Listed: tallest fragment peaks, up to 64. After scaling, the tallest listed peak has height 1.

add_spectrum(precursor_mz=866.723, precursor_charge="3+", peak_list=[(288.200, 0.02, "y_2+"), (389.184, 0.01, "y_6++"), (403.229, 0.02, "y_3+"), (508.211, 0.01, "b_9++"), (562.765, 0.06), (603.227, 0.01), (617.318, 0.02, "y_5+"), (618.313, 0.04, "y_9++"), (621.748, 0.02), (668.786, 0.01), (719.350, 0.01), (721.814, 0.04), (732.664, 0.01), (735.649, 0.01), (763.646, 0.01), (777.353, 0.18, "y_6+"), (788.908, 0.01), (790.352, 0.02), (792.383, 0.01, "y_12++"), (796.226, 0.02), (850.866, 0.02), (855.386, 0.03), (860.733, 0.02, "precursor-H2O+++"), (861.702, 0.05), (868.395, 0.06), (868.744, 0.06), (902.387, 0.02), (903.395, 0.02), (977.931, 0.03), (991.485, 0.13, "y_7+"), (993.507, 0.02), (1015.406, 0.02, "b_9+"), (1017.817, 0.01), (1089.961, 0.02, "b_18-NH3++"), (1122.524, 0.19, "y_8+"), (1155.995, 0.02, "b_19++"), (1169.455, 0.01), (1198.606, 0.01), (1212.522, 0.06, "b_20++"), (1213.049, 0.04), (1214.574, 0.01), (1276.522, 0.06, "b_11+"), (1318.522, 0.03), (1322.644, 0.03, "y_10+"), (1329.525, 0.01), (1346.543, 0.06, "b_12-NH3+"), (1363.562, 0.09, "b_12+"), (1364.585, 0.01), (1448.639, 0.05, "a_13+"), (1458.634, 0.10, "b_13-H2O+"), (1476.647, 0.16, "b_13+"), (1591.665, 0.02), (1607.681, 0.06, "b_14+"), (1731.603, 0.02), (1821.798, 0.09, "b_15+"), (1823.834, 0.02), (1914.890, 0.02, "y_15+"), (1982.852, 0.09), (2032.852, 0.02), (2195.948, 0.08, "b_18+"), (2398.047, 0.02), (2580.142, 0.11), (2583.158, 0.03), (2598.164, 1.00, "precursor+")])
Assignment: ESC[Carbamidomethyl]GIHETTFNSIMK[hydroxyisobutyryl]C[Carbamidomethyl]DVDIR
Assignment confidence: highly likely, 90%
Lower-ranked matches: none in contention
Modifications: carbamidomethylation on C3, hydroxyisobutyrylation on K15 and carbamidomethylation on C16; Formula: C107H172N30O39S3; Calculated monoisotopic mass: 2597.1560 Da; Matched intensity: 72%; Cleavages seen: 11 of 20; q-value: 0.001; Measured neutral mass: 2597.147 Da; Specificity: one end was not made by the enzyme

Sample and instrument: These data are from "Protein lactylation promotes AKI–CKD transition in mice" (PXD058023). The sample analysed here came from Mus musculus. The sample: material: kidney. The peptides come from proteins digested with trypsin. Source instrument: timsTOF Pro. Fragments with a clear isotope pattern were recalculated as singly charged ions.